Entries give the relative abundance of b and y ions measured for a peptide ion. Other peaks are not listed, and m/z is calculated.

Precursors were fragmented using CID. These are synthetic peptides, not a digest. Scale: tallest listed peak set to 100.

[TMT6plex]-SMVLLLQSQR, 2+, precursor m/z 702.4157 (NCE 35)
'303.18' '4' (y2)
'316.18' '1' (y5²⁺)
'317.20' '26' (b1)
'372.72' '5' (y6²⁺)
'390.21' '14' (y3)
'429.26' '1' (y7²⁺)
'448.24' '45' (b2)
'518.27' '21' (y4)
'547.31' '58' (b3)
'631.35' '38' (y5)
'660.40' '100' (b4)
'744.44' '44' (y6)
'773.48' '94' (b5)
'857.52' '66' (y7)
'886.56' '62' (b6)
'956.59' '39' (y8)
'1014.62' '39' (b7)
'1087.63' '34' (y9)
'1101.65' '13' (b8)
'1229.71' '11' (b9)

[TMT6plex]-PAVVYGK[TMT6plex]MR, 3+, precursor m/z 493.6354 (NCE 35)
'175.12' '9' (y1)
'332.21' '2' (y3²⁺)
'360.72' '3' (y4²⁺)
'398.26' '10' (b2)
'442.25' '13' (y5²⁺)
'497.33' '7' (b3)
'541.32' '5' (y7²⁺)
'576.84' '4' (y8²⁺)
'587.37' '21' (b7²⁺)
'596.40' '24' (b4)
'652.89' '40' (b8²⁺)
'663.42' '100' (y3)
'720.44' '2' (y4)
'759.46' '3' (b5)
'883.50' '3' (y5)
'982.57' '3' (y6)

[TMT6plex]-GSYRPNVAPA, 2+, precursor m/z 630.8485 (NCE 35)
'187.11' '10' (y2)
'258.14' '2' (y3)
'287.19' '2' (b1)
'374.22' '3' (b2)
'395.72' '2' (b5²⁺)
'444.24' '9' (y8²⁺)
'452.75' '13' (b6²⁺)
'471.26' '2' (y5)
'487.76' '2' (y9²⁺)
'502.28' '21' (b7²⁺)
'537.80' '100' (b8²⁺)
'568.31' '5' (y6)
'586.32' '18' (b9²⁺)
'693.39' '9' (b4)
'724.41' '2' (y7)
'790.44' '3' (b5)
'887.47' '10' (y8)
'904.48' '2' (b6)
'974.51' '3' (y9)
'1003.55' '5' (b7)
'1074.59' '27' (b8)

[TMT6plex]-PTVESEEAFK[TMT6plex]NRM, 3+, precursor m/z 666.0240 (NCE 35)
'306.16' '2' (y2)
'389.23' '3' (y4²⁺)
'420.20' '7' (y3)
'428.27' '10' (b2)
'462.77' '5' (y5²⁺)
'498.29' '100' (y6²⁺)
'527.34' '17' (b3)
'562.81' '47' (y7²⁺)
'627.33' '8' (y8²⁺)
'656.38' '41' (b4)
'670.85' '8' (y9²⁺)
'735.37' '15' (y10²⁺)
'743.41' '17' (b5)
'777.46' '8' (y4)
'784.90' '17' (y11²⁺)
'788.93' '31' (b10²⁺)
'835.42' '19' (y12²⁺)
'845.96' '20' (b11²⁺)
'872.46' '47' (b6)
'924.01' '2' (b12²⁺)
'924.53' '10' (y5)
'995.57' '8' (y6)
'1001.50' '36' (b7)
'1072.54' '8' (b8)
'1124.61' '5' (y7)
'1219.60' '2' (b9)
'1253.65' '2' (y8)
'1340.68' '2' (y9)

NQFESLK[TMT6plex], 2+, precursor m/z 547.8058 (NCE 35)
'243.11' '37' (b2)
'376.28' '100' (y1)
'390.18' '26' (b3)
'489.36' '32' (y2)
'490.78' '11' (y6²⁺)
'519.22' '74' (b4)
'576.39' '58' (y3)
'606.25' '16' (b5)
'705.43' '53' (y4)
'719.34' '26' (b6)
'852.50' '79' (y5)

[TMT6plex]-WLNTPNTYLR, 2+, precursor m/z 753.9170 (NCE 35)
'288.20' '3' (y2)
'416.25' '68' (b1)
'432.73' '2' (y7²⁺)
'451.27' '5' (y3)
'489.75' '14' (y8²⁺)
'529.33' '47' (b2)
'546.30' '4' (y9²⁺)
'552.31' '6' (y4)
'643.38' '43' (b3)
'666.36' '8' (y5)
'744.42' '96' (b4)
'763.41' '45' (y6)
'841.48' '1' (b5)
'864.46' '28' (y7)
'955.52' '13' (b6)
'978.50' '92' (y8)
'1056.57' '20' (b7)
'1091.58' '100' (y9)
'1219.63' '20' (b8)
'1332.71' '34' (b9)

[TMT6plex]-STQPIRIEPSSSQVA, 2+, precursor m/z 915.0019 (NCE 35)
'317.20' '2' (b1)
'418.25' '3' (b2)
'513.32' '1' (b7²⁺)
'546.31' '8' (b3)
'578.28' '11' (y6)
'626.37' '2' (b9²⁺)
'642.35' '2' (y12²⁺)
'669.88' '2' (b10²⁺)
'675.33' '8' (y7)
'713.40' '5' (b11²⁺)
'756.45' '11' (b5)
'820.94' '100' (b13²⁺)
'870.48' '64' (b14²⁺)
'1025.63' '3' (b7)
'1073.56' '4' (y10)
'1154.67' '26' (b8)
'1283.70' '14' (y12)
'1411.75' '1' (y13)
'1425.79' '1' (b11)
'1512.80' '5' (y14)
'1640.88' '1' (b13)

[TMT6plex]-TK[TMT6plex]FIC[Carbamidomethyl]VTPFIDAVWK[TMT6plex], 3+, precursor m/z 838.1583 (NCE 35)
'331.22' '1' (b1)
'344.74' '1' (b2²⁺)
'376.28' '17' (y1)
'418.28' '3' (b3²⁺)
'474.82' '8' (b4²⁺)
'554.83' '31' (b5²⁺)
'562.36' '52' (y2)
'602.85' '6' (y8²⁺)
'604.37' '33' (b6²⁺)
'653.37' '2' (y9²⁺)
'654.89' '100' (b7²⁺)
'661.42' '24' (y3)
'688.48' '2' (b2)
'702.91' '6' (y10²⁺)
'703.42' '9' (b8²⁺)
'732.46' '27' (y4)
'776.95' '50' (b9²⁺)
'782.92' '3' (y11²⁺)
'847.49' '23' (y5)
'891.01' '58' (b11²⁺)
'913.00' '2' (y13²⁺)
'926.53' '55' (b12²⁺)
'948.63' '6' (b4)
'960.57' '14' (y6)
'976.06' '37' (b13²⁺)
'1069.10' '4' (b14²⁺)
'1091.63' '2' (y14²⁺)
'1107.64' '7' (y7)
'1108.66' '5' (b5)
'1204.69' '41' (y8)
'1207.73' '8' (b6)
'1305.74' '6' (y9)
'1308.78' '24' (b7)
'1404.81' '1' (y10)
'1405.83' '1' (b8)
'1564.84' '1' (y11)

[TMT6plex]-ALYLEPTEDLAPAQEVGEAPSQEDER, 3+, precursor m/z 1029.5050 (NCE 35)
'414.29' '2' (b2)
'419.19' '1' (y3)
'548.23' '3' (y4)
'577.35' '3' (b3)
'673.30' '1' (y12²⁺)
'676.29' '2' (y5)
'690.44' '7' (b4)
'737.33' '2' (y13²⁺)
'763.32' '2' (y6)
'819.48' '29' (b5)
'821.37' '36' (y15²⁺)
'856.89' '10' (y16²⁺)
'860.37' '100' (y7)
'913.43' '3' (y17²⁺)
'931.41' '47' (y8)
'1017.58' '5' (b7)
'1060.45' '9' (y9)
'1117.48' '30' (y10)
'1134.52' '3' (y21²⁺)
'1146.62' '4' (b8)
'1216.54' '8' (y11)
'1261.65' '7' (b9)
'1337.11' '5' (y24²⁺)
'1345.59' '3' (y12)
'1374.74' '13' (b10)
'1393.65' '1' (y25²⁺)
'1445.77' '99' (b11)
'1473.65' '1' (y13)
'1613.86' '3' (b13)
'1641.74' '11' (y15)
'1712.77' '1' (y16)
'1741.92' '2' (b14)